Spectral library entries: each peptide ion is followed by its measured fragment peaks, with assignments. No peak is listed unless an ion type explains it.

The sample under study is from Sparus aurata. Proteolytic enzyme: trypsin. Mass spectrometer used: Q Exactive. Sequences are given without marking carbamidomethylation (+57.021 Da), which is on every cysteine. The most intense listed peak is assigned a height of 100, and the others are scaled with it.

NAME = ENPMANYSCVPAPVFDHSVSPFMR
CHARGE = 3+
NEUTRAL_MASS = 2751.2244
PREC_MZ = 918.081
peak | mz | Rel. Int. | ion
:-: | :-: | :-: | :-:
1 | 197.1281 | 11.6 | internal VP
2 | 201.1052 | 13.3 | internal PM-28
3 | 226.0819 | 8.2 | b2-18
4 | 229.1002 | 22.0 | internal PM
5 | 244.0925 | 21.9 | b2
6 | 248.0693 | 14.9 | internal SC
7 | 250.1187 | 7.1 | internal NY-28
8 | 278.1126 | 11.6 | internal NY
9 | 300.1377 | 19.3 | internal PMA
10 | 323.1341 | 20.8 | b3-18
11 | 414.1808 | 10.8 | internal NPMA
12 | 454.1750 | 14.9 | b4-18
13 | 526.1963 | 8.6 | b5-17
14 | 543.2236 | 8.8 | b5
15 | 550.2813 | 12.8 | y4
16 | 577.2438 | 7.4 | internal PMANY
17 | 596.2800 | 7.1 | internal PVFDH
18 | 611.7863 | 7.7 | y10^2
19 | 637.3108 | 23.4 | y5
20 | 709.8472 | 20.7 | y12^2
21 | 710.3505 | 35.3 | y12^2 M+1
22 | 736.3846 | 14.6 | y6
23 | 793.8929 | 33.0 | y14^2
24 | 794.3911 | 45.9 | y14^2 M+1
25 | 823.4113 | 20.2 | y7
26 | 843.4295 | 8.2 | y15^2
27 | 960.4685 | 31.3 | y8
28 | 966.9543 | 10.7 | y17^2
29 | 1048.4856 | 11.5 | y18^2
30 | 1075.4905 | 11.4 | y9
31 | 1222.5669 | 21.5 | y10
32 | 1418.6870 | 39.0 | y12
33 | 1489.7273 | 13.0 | y13
34 | 1586.7754 | 100.0 | y14
Posterior probability: 0.99